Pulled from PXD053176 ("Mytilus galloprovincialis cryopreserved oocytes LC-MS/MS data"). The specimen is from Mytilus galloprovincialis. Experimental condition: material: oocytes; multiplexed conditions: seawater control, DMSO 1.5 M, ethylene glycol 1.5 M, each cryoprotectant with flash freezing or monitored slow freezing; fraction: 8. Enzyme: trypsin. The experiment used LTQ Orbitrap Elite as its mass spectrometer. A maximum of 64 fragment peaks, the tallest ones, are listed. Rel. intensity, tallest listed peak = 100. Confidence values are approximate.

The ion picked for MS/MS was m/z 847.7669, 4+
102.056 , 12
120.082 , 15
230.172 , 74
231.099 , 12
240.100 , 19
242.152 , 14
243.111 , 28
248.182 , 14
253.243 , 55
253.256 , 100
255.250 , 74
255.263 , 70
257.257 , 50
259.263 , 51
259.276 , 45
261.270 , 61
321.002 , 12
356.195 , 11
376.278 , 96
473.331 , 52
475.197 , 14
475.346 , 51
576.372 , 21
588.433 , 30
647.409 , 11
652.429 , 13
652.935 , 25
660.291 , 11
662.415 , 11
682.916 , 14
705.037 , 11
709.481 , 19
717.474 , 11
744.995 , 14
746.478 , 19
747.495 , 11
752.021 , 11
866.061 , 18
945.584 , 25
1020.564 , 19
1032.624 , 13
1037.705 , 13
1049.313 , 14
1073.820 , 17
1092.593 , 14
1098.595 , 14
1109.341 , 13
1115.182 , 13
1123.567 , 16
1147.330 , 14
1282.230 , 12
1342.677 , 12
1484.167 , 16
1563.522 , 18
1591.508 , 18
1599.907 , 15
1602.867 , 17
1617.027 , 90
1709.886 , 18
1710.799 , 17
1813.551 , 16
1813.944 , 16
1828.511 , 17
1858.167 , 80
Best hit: AK[TMT6plex]FAVSK[TMT6plex]LIAEIQLEQQSVEELVK[TMT6plex] (99%)
Modified residues: a TMT 6/10/11-plex tag on K2, a TMT 6/10/11-plex tag on K7 and a TMT 6/10/11-plex tag on K24
Share of listed intensity explained: 33%
Protein's organism: Mytilus galloprovincialis
Observed mass: 3387.038 Da
Order not shown by the fragments: A1-F3, S6-L8, I9-E11, I12-Q13, L14-Q17, V19-E20
Fragment ions: 376.28 -> y1, 1617.03 -> b11, 1858.17 -> b13, 230.17 -> whole tag, 475.35 -> y2, 588.43 -> y3, 945.58 -> y6, 576.37 -> b3, 746.48 -> b5, 120.08 -> imm F, 1032.62 -> y7, 652.43 -> b8++, 102.06 -> imm E, 647.41 -> b4, 717.47 -> y4